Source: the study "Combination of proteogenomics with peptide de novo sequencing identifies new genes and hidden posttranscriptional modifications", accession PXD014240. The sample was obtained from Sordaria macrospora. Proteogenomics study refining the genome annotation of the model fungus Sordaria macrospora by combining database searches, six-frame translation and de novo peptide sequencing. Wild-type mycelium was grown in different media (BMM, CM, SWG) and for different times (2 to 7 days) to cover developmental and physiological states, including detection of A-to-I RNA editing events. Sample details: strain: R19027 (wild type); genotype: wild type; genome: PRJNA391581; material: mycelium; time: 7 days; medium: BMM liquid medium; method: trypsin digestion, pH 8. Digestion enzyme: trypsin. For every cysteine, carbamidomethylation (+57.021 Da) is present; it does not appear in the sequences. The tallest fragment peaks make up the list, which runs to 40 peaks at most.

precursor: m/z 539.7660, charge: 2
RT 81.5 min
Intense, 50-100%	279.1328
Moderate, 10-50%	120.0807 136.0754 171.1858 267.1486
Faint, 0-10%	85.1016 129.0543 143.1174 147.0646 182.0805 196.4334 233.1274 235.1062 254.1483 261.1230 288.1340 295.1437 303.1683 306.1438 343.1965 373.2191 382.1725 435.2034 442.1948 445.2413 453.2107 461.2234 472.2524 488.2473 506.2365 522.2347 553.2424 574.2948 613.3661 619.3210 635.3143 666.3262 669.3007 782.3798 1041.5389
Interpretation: FFGTIAYPY
Match confidence: confident
Modified residues: none
Precursor mass error: +0.3 ppm
Explained intensity: 74%
Cleavages seen: 5 of 8
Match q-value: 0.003
Taxon: Sordaria macrospora
Matched peaks: 279.13 is y2 | 120.08 is imm F | 136.08 is imm Y | 267.15 is a2 | 295.14 is b2 | 435.20 is b4-H2O | 288.13 is int. FGT-H2O | 619.32 is b6-H2O | 343.20 is int. GTIA | 182.08 is y1 | 442.19 is y3 | 235.11 is int. AY | 445.24 is int. IAYP | 306.14 is int. FGT | 453.21 is b4 | 261.12 is y2-H2O | 782.38 is b7-H2O